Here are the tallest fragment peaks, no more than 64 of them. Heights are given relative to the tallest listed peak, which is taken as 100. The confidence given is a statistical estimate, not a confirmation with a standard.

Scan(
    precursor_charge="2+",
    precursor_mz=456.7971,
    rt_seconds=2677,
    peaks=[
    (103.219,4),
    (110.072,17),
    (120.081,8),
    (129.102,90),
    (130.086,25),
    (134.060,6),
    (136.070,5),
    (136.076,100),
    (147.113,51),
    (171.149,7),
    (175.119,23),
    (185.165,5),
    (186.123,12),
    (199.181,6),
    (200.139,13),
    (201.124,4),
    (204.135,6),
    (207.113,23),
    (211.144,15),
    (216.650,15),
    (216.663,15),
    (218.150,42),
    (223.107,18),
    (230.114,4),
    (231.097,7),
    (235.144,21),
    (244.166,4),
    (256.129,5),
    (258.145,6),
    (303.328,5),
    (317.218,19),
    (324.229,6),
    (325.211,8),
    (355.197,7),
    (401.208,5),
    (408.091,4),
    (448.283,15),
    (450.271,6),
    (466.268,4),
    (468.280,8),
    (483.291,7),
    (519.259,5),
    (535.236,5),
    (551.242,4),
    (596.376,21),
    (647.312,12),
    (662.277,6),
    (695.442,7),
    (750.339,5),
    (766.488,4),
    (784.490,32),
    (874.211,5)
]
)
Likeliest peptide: KGSPLIVAK [confident]
Modifications: none | Monoisotopic mass: 911.5804 Da | Precursor mass error: -0.8 ppm | Matched intensity: 48% | Backbone bonds with an ion: 6 of 8 | From protein: Glutamine--fructose-6-phosphate aminotransferase [isomerizing] (glmS, B9L6I4) | Position in protein: 173-181
Interpreted peaks: y1 147.113, y2 218.150, y3 317.218, y8 784.490, b2 186.123, b5 483.291, b6 596.376, b7 695.442, b8 766.488, y1-H2O 129.102, y1-NH3 130.086, y2-H2O 200.139, y2-NH3 201.124, b3-NH3 256.129, b5-NH3 466.268, p-NH3^2 448.283, internal PLI 324.229, internal GSPL 355.197

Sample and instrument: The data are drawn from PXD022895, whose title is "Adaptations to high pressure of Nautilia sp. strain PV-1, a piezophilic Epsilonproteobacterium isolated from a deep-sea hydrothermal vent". Taxonomy: Nautilia sp. PV-1. Experimental condition: strain: PV-1; material: cells; genome: NZ_CP026530. Proteins were proteolysed with trypsin. Recorded on Q Exactive HF.